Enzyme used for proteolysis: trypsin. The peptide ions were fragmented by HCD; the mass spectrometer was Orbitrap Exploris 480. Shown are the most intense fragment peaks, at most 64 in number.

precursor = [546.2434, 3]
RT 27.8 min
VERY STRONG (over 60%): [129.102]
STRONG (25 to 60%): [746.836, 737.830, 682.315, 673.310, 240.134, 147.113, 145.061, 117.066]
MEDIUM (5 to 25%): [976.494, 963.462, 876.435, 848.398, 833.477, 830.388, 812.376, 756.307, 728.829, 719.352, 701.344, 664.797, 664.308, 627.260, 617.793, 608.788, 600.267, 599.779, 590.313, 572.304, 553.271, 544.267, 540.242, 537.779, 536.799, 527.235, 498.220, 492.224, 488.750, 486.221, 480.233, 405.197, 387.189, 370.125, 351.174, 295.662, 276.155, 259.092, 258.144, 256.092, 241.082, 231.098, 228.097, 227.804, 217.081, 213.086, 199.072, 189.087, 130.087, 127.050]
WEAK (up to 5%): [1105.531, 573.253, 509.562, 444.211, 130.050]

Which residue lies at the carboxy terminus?
Lysine, symbol K.

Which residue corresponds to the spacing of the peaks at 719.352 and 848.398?
The difference is 129.046, which corresponds to glutamate (E), residue mass 129.043.

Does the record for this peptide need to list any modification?
No, nothing to report.

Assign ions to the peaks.
a2 at 117.07, b2-H2O at 127.05, y1-H2O at 129.10, y1-NH3 at 130.09, b2 at 145.06, y1 at 147.11, internal-SE-CO at 189.09, internal-SE-H2O at 199.07, internal-SE at 217.08, internal-EE-CO at 231.10, internal-EE-H2O at 241.08, b3-H2O at 256.09, y2-H2O at 258.14, internal-EE at 259.09, y2 at 276.16, y5 2+ at 295.66, y6-H2O 2+ at 351.17, y3-H2O at 387.19, y3 at 405.20, internal-KEEG at 444.21, y8-NH3 2+ at 480.23, y8 2+ at 488.75, y13 3+ at 527.24, precursor-H2O 3+ at 540.24, y9-H2O 2+ at 544.27, y9 2+ at 553.27, y5-H2O at 572.30, y5 at 590.31, y10-H2O 2+ at 608.79, y10 2+ at 617.79, y11-H2O 2+ at 673.31, y11 2+ at 682.32, y6-H2O at 701.34, y6 at 719.35, y12-H2O 2+ at 737.83, y12 2+ at 746.84, y7-H2O at 830.39, y7 at 848.40, y8 at 976.49, y9 at 1105.53

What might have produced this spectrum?
GSEEEEKEEGKEEK (prob. 99%)